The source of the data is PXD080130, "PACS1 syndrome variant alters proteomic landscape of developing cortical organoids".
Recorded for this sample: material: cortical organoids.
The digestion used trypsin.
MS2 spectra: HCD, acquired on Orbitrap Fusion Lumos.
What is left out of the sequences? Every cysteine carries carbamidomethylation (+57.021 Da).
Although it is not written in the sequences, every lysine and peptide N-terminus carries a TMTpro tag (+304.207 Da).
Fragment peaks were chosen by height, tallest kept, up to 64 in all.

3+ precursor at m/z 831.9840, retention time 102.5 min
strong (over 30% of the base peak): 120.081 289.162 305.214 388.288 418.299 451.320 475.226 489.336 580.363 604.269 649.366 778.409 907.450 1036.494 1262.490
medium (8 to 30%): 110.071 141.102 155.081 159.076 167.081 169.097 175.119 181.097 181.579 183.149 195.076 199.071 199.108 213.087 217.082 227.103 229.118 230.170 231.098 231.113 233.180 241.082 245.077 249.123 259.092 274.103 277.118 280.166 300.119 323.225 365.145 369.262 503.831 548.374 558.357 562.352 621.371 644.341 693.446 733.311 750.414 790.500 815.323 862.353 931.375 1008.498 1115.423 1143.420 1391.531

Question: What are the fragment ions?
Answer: intact tag (305.21); b(1) (418.30); imm F (120.08); b(2) (489.34); b(4) (778.41); y(3) (289.16); y(5) (475.23); b(5) (907.45); b(3) (649.37); y(6) (604.27); b(6) (1036.49); y(9)-H3PO4 (931.38); y(7) (733.31); y(1) (175.12); a(3) (621.37); a(4) (750.41); a(6) (1008.50); y(8) (862.35)

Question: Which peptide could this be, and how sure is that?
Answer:
  IACEEEFS[Phospho]DS[Phospho]EEEGEGGR (confident, 99%)

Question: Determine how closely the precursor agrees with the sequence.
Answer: The calculated m/z comes out at 831.9824, for an error of +2.0 ppm.

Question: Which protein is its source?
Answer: Histone deacetylase 1 (HDAC1, Q13547), residues 414 to 431.